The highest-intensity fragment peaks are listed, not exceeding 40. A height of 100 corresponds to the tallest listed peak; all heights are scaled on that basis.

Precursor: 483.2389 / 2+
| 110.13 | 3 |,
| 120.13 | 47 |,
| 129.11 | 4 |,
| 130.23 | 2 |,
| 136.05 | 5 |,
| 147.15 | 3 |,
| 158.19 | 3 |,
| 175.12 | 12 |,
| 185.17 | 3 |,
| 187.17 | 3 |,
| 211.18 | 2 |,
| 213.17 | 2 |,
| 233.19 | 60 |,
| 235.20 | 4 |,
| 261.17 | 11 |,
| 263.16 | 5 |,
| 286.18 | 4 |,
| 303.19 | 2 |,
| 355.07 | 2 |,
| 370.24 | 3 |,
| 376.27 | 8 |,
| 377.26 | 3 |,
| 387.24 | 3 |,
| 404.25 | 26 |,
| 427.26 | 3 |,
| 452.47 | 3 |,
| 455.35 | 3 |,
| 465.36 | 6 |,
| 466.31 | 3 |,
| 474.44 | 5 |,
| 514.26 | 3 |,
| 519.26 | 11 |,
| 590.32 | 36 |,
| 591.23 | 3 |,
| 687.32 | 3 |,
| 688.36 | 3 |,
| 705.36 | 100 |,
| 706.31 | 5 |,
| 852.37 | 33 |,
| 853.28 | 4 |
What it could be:
- LFDADTQR - 99%
Chemical formula: C41H64N12O15; Monoisotopic mass: 964.4614 Da; Error: +1.9 ppm; Bonds covered: 7 of 7; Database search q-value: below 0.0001; Precursor neutral mass: 964.463 Da
What each peak is:
175.12,y(1)
303.19,y(2)
404.25,y(3)
519.26,y(4)
590.32,y(5)
705.36,y(6)
852.37,y(7)
261.17,b(2)
376.27,b(3)
158.19,y(1)-NH3
286.18,y(2)-NH3
387.24,y(3)-NH3
687.32,y(6)-H2O
688.36,y(6)-NH3
233.19,a(2)
120.13,imm(F)
377.26,b(3) iso1
591.23,y(5) iso1
706.31,y(6) iso1
853.28,y(7) iso1

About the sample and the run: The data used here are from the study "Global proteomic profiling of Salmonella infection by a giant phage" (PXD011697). Species of origin: Salmonella phage SPN3US. Recorded for this sample: material: cells; medium: M9CA medium with glucose. Proteolytic enzyme: trypsin. MS/MS acquired on Orbitrap Fusion Lumos. Fragments were measured at unit resolution, so match them within 0.5 m/z.